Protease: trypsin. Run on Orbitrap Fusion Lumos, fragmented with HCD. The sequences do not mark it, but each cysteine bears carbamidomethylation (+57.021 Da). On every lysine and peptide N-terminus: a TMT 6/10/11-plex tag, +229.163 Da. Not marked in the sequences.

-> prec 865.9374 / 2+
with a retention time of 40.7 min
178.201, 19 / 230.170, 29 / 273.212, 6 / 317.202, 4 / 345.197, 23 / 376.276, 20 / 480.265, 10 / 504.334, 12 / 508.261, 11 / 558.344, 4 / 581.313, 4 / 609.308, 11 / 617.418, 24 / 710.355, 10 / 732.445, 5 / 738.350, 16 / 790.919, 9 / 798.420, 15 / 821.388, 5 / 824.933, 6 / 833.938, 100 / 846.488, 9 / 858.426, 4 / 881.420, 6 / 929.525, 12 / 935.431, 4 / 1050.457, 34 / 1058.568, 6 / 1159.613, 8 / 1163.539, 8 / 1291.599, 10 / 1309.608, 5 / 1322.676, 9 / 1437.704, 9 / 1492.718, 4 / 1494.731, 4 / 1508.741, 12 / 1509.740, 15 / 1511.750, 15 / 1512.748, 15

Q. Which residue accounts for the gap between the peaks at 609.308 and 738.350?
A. The spacing of 129.042 matches glutamate (E), whose residue mass is 129.043.

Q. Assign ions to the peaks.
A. y1 376.28; y2 504.33; y3 617.42; y4 732.45; y5 846.49; b1 345.20; b2 508.26; b3 609.31; b4 738.35; y6-CH4SO 929.53; y7-CH4SO 1058.57; y8-CH4SO 1159.61; y9-CH4SO 1322.68; b5-CH4SO 821.39; b6-CH4SO 935.43; b7-CH4SO 1050.46; b8-CH4SO 1163.54; b9-CH4SO 1291.60; a1 317.20; a2 480.27; a3 581.31; a4 710.36; parent-CH4SO 2+ 833.94; whole tag 230.17

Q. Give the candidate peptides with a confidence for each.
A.
  DYTEM[Oxidation]NDLQK | high, 99%

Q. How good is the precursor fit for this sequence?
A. The m/z should be 865.9372 in theory, so the error is +0.2 ppm.

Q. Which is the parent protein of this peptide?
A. Glutathione peroxidase 1 (Gpx1, P11352), residues 53 to 62.